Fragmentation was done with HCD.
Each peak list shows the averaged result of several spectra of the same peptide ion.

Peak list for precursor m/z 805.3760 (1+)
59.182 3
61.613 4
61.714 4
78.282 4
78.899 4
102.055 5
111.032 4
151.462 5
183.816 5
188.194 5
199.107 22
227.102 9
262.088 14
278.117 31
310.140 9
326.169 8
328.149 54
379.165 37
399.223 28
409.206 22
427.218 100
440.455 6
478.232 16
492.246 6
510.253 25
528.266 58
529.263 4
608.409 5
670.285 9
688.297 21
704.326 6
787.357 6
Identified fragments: y2+ (278.117), y3+ (379.165), y4+ (478.232), y6+ (704.326), b2+ (199.107), b3+ (328.149), b4+ (427.218), b5+ (528.266), b6+ (688.297), b4-H2O+ (409.206), b5-H2O+ (510.253), b6-H2O+ (670.285), a4+ (399.223), precursor-H2O+ (787.357), int. PE (227.102), int. TC(cam) (262.088), int. PEV (326.169), imm E (102.055), b5+ isotope (529.263)
Peptide call: TPEVTC(cam)V, 0.99
Modified residues: carbamidomethylation on C6; Molecular formula: C33H56N8O13S; Calculated monoisotopic mass: 804.3688 Da; Matched intensity: 88%; Order not fixed by the main ion series: none